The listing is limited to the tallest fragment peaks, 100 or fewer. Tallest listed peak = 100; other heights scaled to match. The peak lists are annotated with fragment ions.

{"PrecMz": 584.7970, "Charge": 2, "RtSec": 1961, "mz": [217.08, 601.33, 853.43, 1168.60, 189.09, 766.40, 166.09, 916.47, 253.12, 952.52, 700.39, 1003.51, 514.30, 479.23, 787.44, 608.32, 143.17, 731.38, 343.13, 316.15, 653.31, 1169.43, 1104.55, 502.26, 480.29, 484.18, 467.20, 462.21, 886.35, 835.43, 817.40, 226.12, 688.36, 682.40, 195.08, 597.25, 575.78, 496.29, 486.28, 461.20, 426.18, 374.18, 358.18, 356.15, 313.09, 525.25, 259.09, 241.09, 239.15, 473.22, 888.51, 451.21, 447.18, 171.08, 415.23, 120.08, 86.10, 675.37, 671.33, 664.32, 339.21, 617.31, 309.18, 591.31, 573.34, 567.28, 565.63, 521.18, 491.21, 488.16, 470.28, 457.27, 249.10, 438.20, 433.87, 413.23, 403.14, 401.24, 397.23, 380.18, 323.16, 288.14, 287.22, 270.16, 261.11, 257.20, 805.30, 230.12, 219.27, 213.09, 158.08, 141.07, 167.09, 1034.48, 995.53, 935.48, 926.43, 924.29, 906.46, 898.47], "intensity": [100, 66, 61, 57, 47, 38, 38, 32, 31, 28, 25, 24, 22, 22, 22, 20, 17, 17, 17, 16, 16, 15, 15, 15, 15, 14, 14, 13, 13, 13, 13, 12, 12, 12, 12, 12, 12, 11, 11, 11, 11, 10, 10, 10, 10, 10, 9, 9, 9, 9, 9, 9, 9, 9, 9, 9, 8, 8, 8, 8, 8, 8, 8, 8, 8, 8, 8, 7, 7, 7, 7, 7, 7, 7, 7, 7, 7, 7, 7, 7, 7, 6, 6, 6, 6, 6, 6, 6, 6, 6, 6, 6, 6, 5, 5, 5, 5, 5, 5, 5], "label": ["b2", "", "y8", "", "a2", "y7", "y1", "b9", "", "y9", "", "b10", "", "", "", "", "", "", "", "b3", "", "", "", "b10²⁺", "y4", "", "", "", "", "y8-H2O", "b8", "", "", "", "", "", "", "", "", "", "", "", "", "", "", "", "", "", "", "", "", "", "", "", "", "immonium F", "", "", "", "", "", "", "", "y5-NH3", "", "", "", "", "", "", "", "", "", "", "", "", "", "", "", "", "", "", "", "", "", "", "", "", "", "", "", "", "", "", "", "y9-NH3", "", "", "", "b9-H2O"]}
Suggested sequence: SEVSGTQKVSF
Conf.: 99%
Not ruled out: nothing close
Modified residues: none
Molecular formula: C50H81N13O19
Monoisotopic mass: 1167.5772 Da
Precursor mass error: +1.9 ppm
Matched intensity: 33%
Bonds covered: 7 of 10
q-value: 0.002
From protein: Trinucleotide repeat-containing gene 6A protein (TNRC6A, Q8NDV7)
Location: 429-439
Precursor neutral mass: 1167.579 Da

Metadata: Sample organism: Homo sapiens. Conditions of this sample: strain: LCL 721.220; material: B-lymphoblast cell line; genotype: HLA-B*44:05 with tapasin; extract: MHC class I immunoaffinity purified peptides, acid eluted; fraction: 1. No digest: the peptides were measured without adding a protease. Source instrument: TripleTOF 5600.